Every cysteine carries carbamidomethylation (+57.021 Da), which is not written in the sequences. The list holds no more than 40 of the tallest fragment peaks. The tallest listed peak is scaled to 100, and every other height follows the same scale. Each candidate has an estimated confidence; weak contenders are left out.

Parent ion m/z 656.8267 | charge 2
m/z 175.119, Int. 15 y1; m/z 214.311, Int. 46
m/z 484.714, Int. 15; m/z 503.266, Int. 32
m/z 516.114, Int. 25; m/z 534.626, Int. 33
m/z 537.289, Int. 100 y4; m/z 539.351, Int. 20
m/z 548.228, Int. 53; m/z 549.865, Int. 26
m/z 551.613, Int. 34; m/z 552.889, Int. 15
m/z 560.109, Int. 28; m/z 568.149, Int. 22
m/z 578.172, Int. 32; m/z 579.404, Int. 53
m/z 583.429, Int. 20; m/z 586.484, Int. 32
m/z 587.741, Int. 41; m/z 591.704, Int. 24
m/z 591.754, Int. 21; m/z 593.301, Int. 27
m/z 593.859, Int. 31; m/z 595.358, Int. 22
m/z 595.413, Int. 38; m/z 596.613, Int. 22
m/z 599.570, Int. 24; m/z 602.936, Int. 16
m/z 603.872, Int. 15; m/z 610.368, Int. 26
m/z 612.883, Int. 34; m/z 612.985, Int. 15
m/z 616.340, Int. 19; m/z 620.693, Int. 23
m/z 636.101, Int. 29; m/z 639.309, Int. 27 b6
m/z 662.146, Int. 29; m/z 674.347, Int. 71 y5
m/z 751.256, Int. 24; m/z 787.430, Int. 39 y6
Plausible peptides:
#1 ADTTHLHPQHR	0.90
Mods: none | Molecular formula: C55H85N21O17 | Error: -3.3 ppm | Matched intensity: 21% | Source protein: Protein PAT1 homolog 1 (Patl1, Q3TC46) | Organism: Mus musculus | Measured neutral mass: 1311.639 Da | Stretches of unproven order: A1-H5, P8-H10

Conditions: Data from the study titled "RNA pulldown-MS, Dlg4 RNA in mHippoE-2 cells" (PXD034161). This one is from Mus musculus. Conditions of this sample: strain: mHippoE-2; material: hippocampal cell line lysate; extract: RNA pulldown, streptavidin-agarose, biotin elution. Protein cleavage by trypsin. The experiment used Q Exactive HF as its mass spectrometer.